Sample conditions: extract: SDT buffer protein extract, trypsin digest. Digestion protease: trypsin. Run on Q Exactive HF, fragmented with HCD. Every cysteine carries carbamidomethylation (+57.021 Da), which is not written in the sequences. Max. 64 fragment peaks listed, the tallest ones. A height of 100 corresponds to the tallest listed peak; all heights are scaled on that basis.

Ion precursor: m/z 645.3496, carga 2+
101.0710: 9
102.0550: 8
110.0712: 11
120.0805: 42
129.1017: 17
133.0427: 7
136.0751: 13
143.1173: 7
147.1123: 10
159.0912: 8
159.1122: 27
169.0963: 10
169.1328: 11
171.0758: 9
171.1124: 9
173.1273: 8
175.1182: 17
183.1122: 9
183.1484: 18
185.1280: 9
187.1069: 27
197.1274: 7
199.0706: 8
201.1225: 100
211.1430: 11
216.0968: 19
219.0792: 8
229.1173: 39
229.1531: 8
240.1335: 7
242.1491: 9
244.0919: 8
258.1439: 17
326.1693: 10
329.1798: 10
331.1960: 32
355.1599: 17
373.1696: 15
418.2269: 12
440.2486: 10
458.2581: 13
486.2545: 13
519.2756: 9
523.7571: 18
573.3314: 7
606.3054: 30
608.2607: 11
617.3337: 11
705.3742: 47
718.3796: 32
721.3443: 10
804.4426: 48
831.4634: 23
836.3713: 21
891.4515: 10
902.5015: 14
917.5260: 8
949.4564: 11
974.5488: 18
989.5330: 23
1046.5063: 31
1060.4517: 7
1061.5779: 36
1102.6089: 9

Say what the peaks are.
{"y(1)+ +K": 147.1123, "y(3)+ +PS": 331.1960, "y(4)+ +S": 418.2269, "y(5)+ +T": 519.2756, "y(6)+ +S": 606.3054, "y(7)+ +V": 705.3742, "y(8)+ +V": 804.4426, "y(9)+ +L": 917.5260, "y(10)+ +G": 974.5488, "y(11)+ +S": 1061.5779, "b(2)+ +DL": 229.1173, "b(4)+ +SG": 373.1696, "b(5)+ +L": 486.2545, "y(1)-H2O+": 129.1017, "b(4)-H2O+": 355.1599, "a(2)+": 201.1225, "a(5)+": 458.2581, "internal-LSG-H2O": 240.1335, "internal-LSG": 258.1439}

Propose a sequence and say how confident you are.
* DLSGLVVSTSPSK, probability 0.99

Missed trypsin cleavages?
None.

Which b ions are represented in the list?
b2, b4 and b5.

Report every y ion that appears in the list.
y1, y3, y4, y5, y6, y7, y8, y9, y10 and y11.